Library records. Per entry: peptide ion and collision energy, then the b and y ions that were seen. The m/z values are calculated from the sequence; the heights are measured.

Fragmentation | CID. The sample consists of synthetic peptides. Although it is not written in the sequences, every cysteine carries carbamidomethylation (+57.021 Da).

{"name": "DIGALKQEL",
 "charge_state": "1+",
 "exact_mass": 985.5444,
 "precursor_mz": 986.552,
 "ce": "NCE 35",
 "mz_array": [286.140,357.177,389.203,470.261,517.298,598.356,630.382,701.419,726.414,758.441,855.457,871.525],
 "intensity_array": [2,27,3,49,38,16,24,8,99,38,100,60],
 "label": ["b_3","b_4","y_3","b_5","y_4","b_6","y_5","y_6","b_7","y_7","b_8","y_8"]}

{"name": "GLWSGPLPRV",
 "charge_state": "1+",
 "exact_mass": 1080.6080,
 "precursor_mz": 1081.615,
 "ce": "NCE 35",
 "mz_array": [357.192,371.240,444.224,484.324,501.246,581.377,598.298,638.398,711.382,725.430,808.435,911.510,964.536,1024.594],
 "intensity_array": [2,16,4,3,4,26,8,50,40,28,4,28,100,7],
 "label": ["b_3","y_3","b_4","y_4","b_5","y_5","b_6","y_6","b_7","y_7","b_8","y_8","b_9","y_9"]}

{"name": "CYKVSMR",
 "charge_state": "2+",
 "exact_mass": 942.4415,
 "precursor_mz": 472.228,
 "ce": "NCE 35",
 "mz_array": [175.119,276.136,306.159,310.681,319.652,324.101,385.172,392.213,393.191,452.196,492.260,551.265,620.355,638.297,769.337,783.418],
 "intensity_array": [23,3,12,15,3,25,8,17,64,32,88,21,100,5,11,6],
 "label": ["y_1","b_4²⁺","y_2","y_5²⁺","b_5²⁺","b_2","b_6²⁺","y_6²⁺","y_3","b_3","y_4","b_4","y_5","b_5","b_6","y_6"]}